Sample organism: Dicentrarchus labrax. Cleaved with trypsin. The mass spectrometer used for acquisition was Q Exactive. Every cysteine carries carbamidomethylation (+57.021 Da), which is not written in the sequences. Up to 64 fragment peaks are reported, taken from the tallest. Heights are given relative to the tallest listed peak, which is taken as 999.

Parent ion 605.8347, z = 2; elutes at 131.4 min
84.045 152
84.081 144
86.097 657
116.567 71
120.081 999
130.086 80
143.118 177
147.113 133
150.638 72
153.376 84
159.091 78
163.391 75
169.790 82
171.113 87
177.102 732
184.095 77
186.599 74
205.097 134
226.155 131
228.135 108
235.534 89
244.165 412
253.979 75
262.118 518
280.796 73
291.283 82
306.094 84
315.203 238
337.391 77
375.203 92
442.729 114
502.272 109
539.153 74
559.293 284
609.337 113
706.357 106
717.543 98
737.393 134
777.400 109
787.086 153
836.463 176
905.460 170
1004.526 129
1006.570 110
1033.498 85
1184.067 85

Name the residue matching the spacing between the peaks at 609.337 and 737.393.
With a residue mass of 128.059, glutamine (Q) matches the gap of 128.056.

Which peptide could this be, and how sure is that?
GFGLVQFFAPK - high

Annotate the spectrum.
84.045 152 immonium Q-NH3
84.081 144 immonium K-NH3
86.097 657 immonium L/I
116.567 71 ?
120.081 999 immonium F
130.086 80 y1-NH3
143.118 177 internal-GL-CO
147.113 133 y1
150.638 72 ?
153.376 84 ?
159.091 78 ?
163.391 75 ?
169.790 82 ?
171.113 87 internal-GL
177.102 732 a2
184.095 77 ?
186.599 74 ?
205.097 134 b2
226.155 131 y2-H2O
228.135 108 internal-VQ
235.534 89 ?
244.165 412 y2
253.979 75 ?
262.118 518 b3
280.796 73 ?
291.283 82 ?
306.094 84 ?
315.203 238 y3
337.391 77 ?
375.203 92 b4
442.729 114 ?
502.272 109 ?
539.153 74 ?
559.293 284 ?
609.337 113 y5
706.357 106 ?
717.543 98 ?
737.393 134 y6
777.400 109 ?
787.086 153 ?
836.463 176 y7
905.460 170 ?
1004.526 129 ?
1006.570 110 y9
1033.498 85 ?
1184.067 85 ?
Probable second peptide in the scan: ENTINQLVGAAFGAAGQR/3 at m/z 606.32, with y5 502.272, y6 559.293, y8 777.400, y10 905.460, y11 1004.526